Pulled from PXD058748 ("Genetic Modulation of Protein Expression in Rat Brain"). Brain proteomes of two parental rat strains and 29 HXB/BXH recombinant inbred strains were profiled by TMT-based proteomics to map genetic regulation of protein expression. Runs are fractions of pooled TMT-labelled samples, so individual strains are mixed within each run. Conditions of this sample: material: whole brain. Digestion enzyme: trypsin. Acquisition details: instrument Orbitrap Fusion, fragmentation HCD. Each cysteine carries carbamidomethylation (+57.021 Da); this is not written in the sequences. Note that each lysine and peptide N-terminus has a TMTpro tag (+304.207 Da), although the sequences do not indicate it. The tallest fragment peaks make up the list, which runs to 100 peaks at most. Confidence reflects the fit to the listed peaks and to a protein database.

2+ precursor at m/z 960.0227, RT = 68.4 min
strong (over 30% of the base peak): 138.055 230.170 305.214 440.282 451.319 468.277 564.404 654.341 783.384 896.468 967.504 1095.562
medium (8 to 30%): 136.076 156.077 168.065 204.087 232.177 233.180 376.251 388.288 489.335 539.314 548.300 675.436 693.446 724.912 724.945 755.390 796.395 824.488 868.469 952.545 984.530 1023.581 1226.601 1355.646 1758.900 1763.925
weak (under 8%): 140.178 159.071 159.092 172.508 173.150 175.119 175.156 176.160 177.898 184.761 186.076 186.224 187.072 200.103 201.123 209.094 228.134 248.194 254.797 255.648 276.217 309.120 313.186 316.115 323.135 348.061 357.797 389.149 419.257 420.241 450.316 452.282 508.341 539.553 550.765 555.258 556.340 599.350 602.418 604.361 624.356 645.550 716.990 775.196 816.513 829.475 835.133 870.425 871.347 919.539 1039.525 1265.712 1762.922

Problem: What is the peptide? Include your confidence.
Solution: {"YADELAQMELK": "99%"}

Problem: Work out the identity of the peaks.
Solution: 451.319 is y_1, 564.404 is y_2, 693.446 is y_3, 824.488 is y_4, 952.545 is y_5, 1023.581 is y_6, 1265.712 is y_8, 468.277 is b_1, 539.314 is b_2, 654.341 is b_3, 783.384 is b_4, 896.468 is b_5, 967.504 is b_6, 1095.562 is b_7, 1226.601 is b_8, 1355.646 is b_9, 675.436 is y_3-18, 624.356 is y_8-18^2, 440.282 is a_1, 755.390 is a_4, 868.469 is a_5, 187.072 is internal AD, 200.103 is internal AQ, 313.186 is internal LAQ, 316.115 is internal ADE, 389.149 is internal QME, 136.076 is Y immonium, 305.214 is intact tag

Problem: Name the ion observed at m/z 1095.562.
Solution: m/z 1095.562 is labelled b_7, which refers to the first 7 residues (YADELAQ), charge 1+.

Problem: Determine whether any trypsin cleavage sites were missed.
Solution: No, none.

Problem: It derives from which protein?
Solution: Tax1-binding protein 1 homolog (Tax1bp1, Q66HA4), residues 556 to 566; number of other genes with the same peptide: 1.

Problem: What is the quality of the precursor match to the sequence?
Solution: The theoretical value, m/z 960.0256, yields a relative error of -3.0 ppm.